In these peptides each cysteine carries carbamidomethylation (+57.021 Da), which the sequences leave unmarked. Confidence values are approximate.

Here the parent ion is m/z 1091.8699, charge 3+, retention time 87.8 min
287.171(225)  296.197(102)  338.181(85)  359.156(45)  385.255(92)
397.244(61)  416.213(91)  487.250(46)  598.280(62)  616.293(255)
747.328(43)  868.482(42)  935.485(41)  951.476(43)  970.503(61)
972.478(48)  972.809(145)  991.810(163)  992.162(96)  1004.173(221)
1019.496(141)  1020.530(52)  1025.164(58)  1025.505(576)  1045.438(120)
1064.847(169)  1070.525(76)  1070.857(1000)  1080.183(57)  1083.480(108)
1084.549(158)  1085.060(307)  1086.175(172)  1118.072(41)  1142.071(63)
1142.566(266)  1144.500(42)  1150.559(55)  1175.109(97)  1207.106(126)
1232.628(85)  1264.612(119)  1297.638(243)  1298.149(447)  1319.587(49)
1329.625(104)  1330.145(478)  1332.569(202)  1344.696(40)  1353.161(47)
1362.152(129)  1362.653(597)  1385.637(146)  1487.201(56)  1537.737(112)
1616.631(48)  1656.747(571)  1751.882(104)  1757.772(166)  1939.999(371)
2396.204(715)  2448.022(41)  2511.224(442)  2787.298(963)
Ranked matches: {"AETGKEM[Oxidation]DLDEVAYGFLTVANETMTRPIR": "strong, 90%"}
PTMs: oxidation on M7
Formula: C140H225N37O49S2
Matched intensity: 41%
From protein: 5-oxoprolinase (SMACR_03136, A0A8S8ZXX1)
Taxon: Sordaria macrospora
Observed mass: 3272.588 Da
Fragment ions:
- y24, 2787.298
- y21, 2396.204
- y23-CH4SO(2+)+i, 1298.149
- y22, 2511.224
- y17, 1939.999
- b6, 616.293
- y23-CH4SO(2+), 1297.638
- int(TGK), 287.171
- precursor-NH3(3+), 1086.175
- y19(2+), 1084.549
- y24-NH3(2+), 1385.637
- y23(2+), 1329.625
- y3, 385.255
- int(ETGK), 416.213
- precursor-CH4SO(3+), 1070.525
- y20(2+), 1142.071
- b6-H2O, 598.280
- y17(2+), 970.503
- y27(3+), 1025.164
- b5, 487.250
- b4, 359.156

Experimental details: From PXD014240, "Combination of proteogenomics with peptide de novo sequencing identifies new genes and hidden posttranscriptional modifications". Sample organism: Sordaria macrospora. The proteins had been digested by trypsin.